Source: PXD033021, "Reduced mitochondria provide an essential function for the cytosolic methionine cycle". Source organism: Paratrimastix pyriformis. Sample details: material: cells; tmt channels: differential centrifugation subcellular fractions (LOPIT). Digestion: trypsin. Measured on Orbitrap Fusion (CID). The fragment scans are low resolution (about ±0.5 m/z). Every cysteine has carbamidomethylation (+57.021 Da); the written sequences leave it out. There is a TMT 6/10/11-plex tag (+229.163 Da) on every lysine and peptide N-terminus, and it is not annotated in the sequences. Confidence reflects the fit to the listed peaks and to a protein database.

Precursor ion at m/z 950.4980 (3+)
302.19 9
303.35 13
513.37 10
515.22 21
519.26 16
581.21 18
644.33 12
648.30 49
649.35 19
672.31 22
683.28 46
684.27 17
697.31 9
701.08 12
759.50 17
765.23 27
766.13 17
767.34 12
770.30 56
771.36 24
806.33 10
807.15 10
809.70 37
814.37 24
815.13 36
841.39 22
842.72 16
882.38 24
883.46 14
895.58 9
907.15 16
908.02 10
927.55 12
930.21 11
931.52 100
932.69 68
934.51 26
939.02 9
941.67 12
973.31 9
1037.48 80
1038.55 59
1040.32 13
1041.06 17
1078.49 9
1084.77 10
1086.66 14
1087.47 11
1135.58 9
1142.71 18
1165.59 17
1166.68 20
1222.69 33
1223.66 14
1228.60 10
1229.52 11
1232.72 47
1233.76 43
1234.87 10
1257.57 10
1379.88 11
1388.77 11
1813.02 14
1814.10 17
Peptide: ASFLPGEPGFPAAGVGQPVASPAPDGAR [probable]
Mods: only the fixed ones
Molecular formula: C126[13C]4H198N33[15N]O38
Monoisotopic mass: 2848.4711 Da
Error: +0.4 ppm
Matched intensity: 62%
Bond coverage: 11 of 27
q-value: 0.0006
Protein match: Crp/Fnr family transcriptional regulator (PAPYR_1900, A0ABQ8URL4)
Protein's organism: Paratrimastix pyriformis
Observed mass: 2848.472 Da
Peak assignments:
302.19 9 unassigned
303.35 13 unassigned
513.37 10 unassigned
515.22 21 y5
519.26 16 y11^2
581.21 18 unassigned
644.33 12 unassigned
648.30 49 b4
649.35 19 b4 isotope
672.31 22 unassigned
683.28 46 y7
684.27 17 y7 isotope
697.31 9 unassigned
701.08 12 unassigned
759.50 17 unassigned
765.23 27 b14^2
766.13 17 unassigned
767.34 12 unassigned
770.30 56 y8
771.36 24 y8 isotope
806.33 10 unassigned
807.15 10 unassigned
809.70 37 y18^2
814.37 24 b15^2
815.13 36 unassigned
841.39 22 y9
842.72 16 unassigned
882.38 24 unassigned
883.46 14 unassigned
895.58 9 unassigned
907.15 16 b17^2
908.02 10 unassigned
927.55 12 unassigned
930.21 11 unassigned
931.52 100 b7
932.69 68 b7 isotope
934.51 26 unassigned
939.02 9 unassigned
941.67 12 unassigned
973.31 9 unassigned
1037.48 80 y11
1038.55 59 y11 isotope
1040.32 13 unassigned
1041.06 17 unassigned
1078.49 9 unassigned
1084.77 10 unassigned
1086.66 14 unassigned
1087.47 11 unassigned
1135.58 9 unassigned
1142.71 18 unassigned
1165.59 17 y12
1166.68 20 unassigned
1222.69 33 y13
1223.66 14 y13 isotope
1228.60 10 unassigned
1229.52 11 unassigned
1232.72 47 b10
1233.76 43 b10 isotope
1234.87 10 unassigned
1257.57 10 unassigned
1379.88 11 unassigned
1388.77 11 unassigned
1813.02 14 b17
1814.10 17 b17 isotope